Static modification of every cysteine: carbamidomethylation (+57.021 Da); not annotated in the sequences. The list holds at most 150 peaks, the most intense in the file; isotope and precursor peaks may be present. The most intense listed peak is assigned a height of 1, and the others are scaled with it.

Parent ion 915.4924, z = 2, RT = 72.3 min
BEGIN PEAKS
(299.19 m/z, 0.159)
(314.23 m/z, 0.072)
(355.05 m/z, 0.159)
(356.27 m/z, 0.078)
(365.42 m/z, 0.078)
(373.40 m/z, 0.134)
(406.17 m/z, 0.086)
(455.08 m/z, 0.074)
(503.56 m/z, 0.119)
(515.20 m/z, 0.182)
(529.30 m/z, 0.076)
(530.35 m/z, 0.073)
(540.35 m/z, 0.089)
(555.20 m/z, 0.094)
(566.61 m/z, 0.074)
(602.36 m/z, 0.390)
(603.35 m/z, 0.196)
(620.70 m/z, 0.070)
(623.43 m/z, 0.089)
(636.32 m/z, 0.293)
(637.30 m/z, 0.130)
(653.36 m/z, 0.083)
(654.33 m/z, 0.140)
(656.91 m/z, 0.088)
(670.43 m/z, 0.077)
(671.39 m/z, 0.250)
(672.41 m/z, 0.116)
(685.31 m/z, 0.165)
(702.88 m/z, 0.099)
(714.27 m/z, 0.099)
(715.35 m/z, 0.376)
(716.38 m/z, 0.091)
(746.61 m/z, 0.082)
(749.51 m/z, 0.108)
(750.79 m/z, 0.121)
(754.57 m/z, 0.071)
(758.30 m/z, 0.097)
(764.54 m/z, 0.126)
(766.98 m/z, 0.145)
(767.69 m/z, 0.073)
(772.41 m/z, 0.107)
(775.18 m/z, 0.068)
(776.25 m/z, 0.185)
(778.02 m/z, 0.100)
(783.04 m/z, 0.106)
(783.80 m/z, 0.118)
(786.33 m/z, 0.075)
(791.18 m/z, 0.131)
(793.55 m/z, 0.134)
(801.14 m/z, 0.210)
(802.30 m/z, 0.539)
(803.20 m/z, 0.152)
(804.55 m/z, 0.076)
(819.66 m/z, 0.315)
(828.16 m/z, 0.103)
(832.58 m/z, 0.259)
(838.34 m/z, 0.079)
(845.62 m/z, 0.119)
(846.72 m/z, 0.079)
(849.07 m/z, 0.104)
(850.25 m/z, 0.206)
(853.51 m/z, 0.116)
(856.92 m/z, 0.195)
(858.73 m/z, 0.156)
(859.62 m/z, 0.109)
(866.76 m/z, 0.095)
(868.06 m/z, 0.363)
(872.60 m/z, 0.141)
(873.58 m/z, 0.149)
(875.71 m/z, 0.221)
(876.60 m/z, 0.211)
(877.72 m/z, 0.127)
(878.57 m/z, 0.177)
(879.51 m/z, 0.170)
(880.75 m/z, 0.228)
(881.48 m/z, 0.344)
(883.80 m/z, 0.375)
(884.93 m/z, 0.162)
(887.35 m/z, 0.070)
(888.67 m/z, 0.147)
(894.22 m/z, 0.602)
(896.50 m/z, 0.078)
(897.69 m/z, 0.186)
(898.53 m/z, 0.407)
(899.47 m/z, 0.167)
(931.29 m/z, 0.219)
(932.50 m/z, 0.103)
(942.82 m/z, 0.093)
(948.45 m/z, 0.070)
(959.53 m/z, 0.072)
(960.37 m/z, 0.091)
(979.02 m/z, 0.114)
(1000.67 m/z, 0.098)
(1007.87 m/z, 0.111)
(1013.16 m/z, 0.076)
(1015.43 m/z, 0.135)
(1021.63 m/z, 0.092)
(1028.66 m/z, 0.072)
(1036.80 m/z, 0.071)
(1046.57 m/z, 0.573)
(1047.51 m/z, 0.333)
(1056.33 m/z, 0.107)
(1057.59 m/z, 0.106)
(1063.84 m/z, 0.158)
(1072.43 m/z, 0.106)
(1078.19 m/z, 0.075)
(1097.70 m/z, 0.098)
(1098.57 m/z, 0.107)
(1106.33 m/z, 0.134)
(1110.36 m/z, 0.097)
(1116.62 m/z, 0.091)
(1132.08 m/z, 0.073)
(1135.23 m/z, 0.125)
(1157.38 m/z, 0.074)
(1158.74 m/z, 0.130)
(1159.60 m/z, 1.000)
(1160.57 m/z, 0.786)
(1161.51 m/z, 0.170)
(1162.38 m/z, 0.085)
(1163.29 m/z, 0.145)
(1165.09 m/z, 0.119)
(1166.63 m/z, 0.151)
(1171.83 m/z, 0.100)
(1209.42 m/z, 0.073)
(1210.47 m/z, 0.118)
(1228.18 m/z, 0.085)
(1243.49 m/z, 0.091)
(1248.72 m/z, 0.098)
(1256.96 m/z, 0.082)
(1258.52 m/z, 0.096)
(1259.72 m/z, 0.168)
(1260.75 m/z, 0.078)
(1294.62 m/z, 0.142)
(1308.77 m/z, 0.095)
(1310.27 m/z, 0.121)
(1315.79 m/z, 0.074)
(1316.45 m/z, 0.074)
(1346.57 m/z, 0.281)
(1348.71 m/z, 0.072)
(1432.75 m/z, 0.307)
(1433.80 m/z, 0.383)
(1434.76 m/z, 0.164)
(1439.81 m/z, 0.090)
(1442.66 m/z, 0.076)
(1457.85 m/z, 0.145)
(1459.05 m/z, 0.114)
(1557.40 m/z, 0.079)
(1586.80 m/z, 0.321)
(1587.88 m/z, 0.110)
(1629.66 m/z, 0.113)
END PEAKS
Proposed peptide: LNAVSSVIDESLSAAEPK (0.99)
PTMs: none
Chemical formula: C78H132N20O30
Monoisotopic mass: 1828.9418 Da
Precursor mass error: +15.5 ppm
Measured neutral mass: 1828.970 Da
Residues whose order the peaks leave open: L1-A3, D9-E10, P17-K18
Peak labels: b_3 = 299.19, b_6-17 = 555.20, y_6 = 602.36, y_6+i = 603.35, b_7-18 = 653.36, b_7-17 = 654.33, b_7 = 671.39, b_7+i = 672.41, y_7 = 715.35, y_7+i = 716.38, y_8 or y_16^2 = 802.30, b_9-18 = 881.48, b_10 = 1028.66, y_10 = 1046.57, y_10+i = 1047.51, b_11-17 = 1098.57, y_11 = 1159.60, y_11+i = 1160.57, y_12 = 1258.52, b_13 = 1315.79, y_14 = 1432.75, b_15-18 = 1439.81, b_15 = 1457.85, b_15+i = 1459.05, b_16 = 1586.80, b_16+i = 1587.88

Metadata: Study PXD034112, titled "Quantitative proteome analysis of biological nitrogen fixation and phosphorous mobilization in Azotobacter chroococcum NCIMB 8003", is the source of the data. Sample details: organism: Azotobacter chroococcum; strain: NCIMB 8003; material: cells. Proteins were subjected to digestion with trypsin. Instrument: Orbitrap Fusion, CID. Low-resolution MS/MS; allow 0.5 m/z on fragment masses.